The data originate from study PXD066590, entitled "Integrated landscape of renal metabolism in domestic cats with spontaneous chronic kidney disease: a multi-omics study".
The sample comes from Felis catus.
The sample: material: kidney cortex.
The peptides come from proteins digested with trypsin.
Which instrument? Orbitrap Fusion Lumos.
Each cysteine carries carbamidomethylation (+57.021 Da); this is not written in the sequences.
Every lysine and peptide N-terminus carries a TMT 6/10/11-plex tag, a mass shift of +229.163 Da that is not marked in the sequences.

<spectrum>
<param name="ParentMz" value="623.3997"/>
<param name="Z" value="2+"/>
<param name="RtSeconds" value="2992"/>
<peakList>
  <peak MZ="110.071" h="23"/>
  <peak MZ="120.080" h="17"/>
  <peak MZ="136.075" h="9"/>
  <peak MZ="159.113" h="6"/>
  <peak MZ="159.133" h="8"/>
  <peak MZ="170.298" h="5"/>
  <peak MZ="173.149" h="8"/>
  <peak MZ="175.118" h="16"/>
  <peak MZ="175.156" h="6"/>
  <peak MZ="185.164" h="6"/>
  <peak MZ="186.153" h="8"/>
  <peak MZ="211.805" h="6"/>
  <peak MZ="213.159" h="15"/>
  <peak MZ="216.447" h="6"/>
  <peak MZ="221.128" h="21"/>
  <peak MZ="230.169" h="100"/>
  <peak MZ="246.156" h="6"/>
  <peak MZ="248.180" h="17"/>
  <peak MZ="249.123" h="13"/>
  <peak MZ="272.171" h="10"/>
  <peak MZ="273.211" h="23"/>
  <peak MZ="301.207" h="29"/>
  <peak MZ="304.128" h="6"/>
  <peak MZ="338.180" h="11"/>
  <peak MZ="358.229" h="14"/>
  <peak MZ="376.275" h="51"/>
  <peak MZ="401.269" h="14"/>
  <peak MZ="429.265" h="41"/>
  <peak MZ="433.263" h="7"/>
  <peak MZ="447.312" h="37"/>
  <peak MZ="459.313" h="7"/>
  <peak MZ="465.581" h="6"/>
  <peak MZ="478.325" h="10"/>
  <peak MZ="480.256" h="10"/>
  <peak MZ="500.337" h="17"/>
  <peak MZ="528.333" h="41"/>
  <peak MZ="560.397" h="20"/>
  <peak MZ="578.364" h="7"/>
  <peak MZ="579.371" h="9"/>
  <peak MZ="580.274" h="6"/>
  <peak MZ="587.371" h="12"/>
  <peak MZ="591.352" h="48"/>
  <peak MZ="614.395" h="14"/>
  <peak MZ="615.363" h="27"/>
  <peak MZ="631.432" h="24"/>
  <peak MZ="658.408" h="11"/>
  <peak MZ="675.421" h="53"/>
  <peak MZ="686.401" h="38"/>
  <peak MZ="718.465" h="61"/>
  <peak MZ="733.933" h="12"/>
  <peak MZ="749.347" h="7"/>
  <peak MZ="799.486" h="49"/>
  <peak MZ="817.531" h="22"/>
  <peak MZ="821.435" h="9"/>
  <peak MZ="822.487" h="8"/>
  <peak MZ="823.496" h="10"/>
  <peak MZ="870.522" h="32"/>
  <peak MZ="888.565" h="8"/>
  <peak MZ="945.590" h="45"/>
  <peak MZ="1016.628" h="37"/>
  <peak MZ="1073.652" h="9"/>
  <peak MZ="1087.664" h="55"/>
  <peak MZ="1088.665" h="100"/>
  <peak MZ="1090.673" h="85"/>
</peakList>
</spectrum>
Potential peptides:
  AGAVSALAK (prob. 0.99)
Molecular formula: C50[13C]8H102N12[15N]2O15
Calculated monoisotopic mass: 1244.7858 Da
Matched intensity: 50%
Backbone bonds with an ion: 8 of 8
Source protein: Coatomer subunit gamma (COPG1, A0ABI7WWC1)
Location: 489-497
Organism: Felis catus
Neutral mass: 1244.785 Da
Stretches of unproven order: none
Ion assignments:
  230.169 cleaved tag
  718.465 y5
  376.275 y1
  799.486 b7
  945.590 y8
  429.265 b3
  528.333 b4
  686.401 b6
  447.312 y2
  870.522 b8
  301.207 b1
  615.363 b5
  631.432 y4
  273.211 a1
  817.531 y6
  560.397 y3
  500.337 a4
  614.395 p-H2O++
  401.269 a3
  358.229 b2
  587.371 a5
  658.408 a6
  888.565 y7